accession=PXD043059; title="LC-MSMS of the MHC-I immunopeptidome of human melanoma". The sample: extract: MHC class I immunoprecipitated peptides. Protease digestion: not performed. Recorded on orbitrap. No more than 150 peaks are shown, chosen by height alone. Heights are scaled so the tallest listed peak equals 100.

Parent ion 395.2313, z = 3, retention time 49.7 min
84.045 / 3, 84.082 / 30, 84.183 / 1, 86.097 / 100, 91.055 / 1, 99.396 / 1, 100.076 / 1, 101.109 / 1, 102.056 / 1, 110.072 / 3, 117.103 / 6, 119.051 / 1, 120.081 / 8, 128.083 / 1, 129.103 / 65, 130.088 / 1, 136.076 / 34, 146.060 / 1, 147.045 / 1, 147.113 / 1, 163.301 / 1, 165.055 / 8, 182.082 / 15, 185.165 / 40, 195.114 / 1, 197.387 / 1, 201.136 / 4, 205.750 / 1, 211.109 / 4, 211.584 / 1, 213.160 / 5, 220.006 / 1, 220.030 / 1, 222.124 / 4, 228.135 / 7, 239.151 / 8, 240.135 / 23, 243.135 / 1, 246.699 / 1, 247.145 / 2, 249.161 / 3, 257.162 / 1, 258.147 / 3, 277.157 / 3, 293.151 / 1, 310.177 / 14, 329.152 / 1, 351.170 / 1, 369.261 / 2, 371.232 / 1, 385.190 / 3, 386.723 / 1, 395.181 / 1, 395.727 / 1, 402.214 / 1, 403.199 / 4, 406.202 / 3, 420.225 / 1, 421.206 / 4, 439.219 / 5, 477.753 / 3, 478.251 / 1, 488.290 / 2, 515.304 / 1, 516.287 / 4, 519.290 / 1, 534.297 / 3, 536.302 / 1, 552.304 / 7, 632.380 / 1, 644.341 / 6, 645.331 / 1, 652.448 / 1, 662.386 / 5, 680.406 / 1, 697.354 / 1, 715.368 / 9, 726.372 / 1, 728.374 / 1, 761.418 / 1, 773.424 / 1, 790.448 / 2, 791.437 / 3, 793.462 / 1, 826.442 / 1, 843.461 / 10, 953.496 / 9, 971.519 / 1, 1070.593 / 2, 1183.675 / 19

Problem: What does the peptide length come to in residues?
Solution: Length: 9 residues.

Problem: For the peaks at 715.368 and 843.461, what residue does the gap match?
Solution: Between the peaks lies a gap of 128.093, matching lysine (K), for which the residue mass is 128.095.

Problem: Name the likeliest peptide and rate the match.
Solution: LVQKYLEKY, probability 99%

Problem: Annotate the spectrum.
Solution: Imm-L/I (86.097), a2+ (185.165), Imm-Y (136.076), Imm-K-NH3 (84.082), int(EK-H2O) (240.135), parent+ (1183.675), y1+ (182.082), y2+ (310.177), y6+ (843.461), y5+ (715.368), int(VQ) (228.135), y4+ (552.304), y3+ (439.219), b2+ (213.160), y3-H2O+ (421.206), y3-H2O++ (211.109), int(YL) (277.157), y4-H2O+ (534.297), y7-NH3++ (477.753), int(YL-CO) (249.161), Imm-E-H2O (84.045), int(EK) (258.147), y8+ (1070.593), int(QKY) (420.225), y2-NH3+ (293.151), y7+ (971.519), b5+ (632.380), int(VQKY) (519.290), int(LEK) (371.232), int(QK) (257.162), y6-NH3+ (826.442), Imm-E (102.056), int(LE) (243.135), y5-H2O+ (697.354), Imm-K (101.109), y7-NH3++ isotope (478.251)

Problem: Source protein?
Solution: Interstitial collagenase (MMP1, P03956), residues 33 to 41.

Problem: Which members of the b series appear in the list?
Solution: b2 and b5.

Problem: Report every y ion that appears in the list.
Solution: y1, y2, y3, y4, y5, y6, y7 and y8.

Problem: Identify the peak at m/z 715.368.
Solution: The identity of the m/z 715.368 peak is y5+: the last 5 residues (YLEKY), charge 1+.